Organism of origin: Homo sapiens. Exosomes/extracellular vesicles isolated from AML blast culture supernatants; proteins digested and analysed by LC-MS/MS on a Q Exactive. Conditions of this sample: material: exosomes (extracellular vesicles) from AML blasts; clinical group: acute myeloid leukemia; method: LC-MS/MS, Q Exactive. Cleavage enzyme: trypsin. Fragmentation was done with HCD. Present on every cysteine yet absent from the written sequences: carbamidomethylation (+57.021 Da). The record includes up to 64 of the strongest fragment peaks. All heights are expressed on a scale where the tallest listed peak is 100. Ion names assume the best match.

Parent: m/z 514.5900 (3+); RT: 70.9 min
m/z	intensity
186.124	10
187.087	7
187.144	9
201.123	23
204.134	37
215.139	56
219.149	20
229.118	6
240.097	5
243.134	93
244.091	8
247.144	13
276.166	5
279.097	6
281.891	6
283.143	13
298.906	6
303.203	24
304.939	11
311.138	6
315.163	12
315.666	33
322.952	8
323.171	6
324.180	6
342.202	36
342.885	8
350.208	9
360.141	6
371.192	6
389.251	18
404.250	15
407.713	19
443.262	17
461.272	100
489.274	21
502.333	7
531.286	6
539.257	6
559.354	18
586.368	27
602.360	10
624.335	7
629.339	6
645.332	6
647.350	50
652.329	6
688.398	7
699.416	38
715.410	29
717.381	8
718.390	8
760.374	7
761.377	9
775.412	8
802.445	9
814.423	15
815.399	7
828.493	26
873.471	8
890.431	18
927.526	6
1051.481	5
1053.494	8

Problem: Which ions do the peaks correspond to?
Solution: {"y2 +GK": 204.134, "y3 +V": 303.203, "y4 +T": 404.250, "y5 +G": 461.272, "y6 +W": 647.350, "y6 2+": 324.180, "y7 +A": 718.390, "y8 +G": 775.412, "y9 +N[Deamidated]": 890.431, "y10 +Y": 1053.494, "b2 +LE": 243.134, "b3 +V": 342.202, "b4 +F": 489.274, "b5 +Y": 652.329, "y2-H2O": 186.124, "y5-H2O": 443.262, "y6-H2O": 629.339, "y6-NH3 2+": 315.666, "a2": 215.139, "a5": 624.335, "int TV": 201.123, "int VF-CO": 219.149, "int EV": 229.118, "int N[Deamidated]GA": 244.091, "int VF": 247.144, "int YN[Deamidated]": 279.097, "int FY-CO": 283.143, "int FY": 311.138}

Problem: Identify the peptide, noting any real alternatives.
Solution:
1. LEVFYN[Deamidated]GAWGTVGK, 90%

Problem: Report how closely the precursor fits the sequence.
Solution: m/z (calc) = 514.5927; error = -5.2 ppm.

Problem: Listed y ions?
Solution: y2, y3, y4, y5, y6, y7, y8, y9 and y10.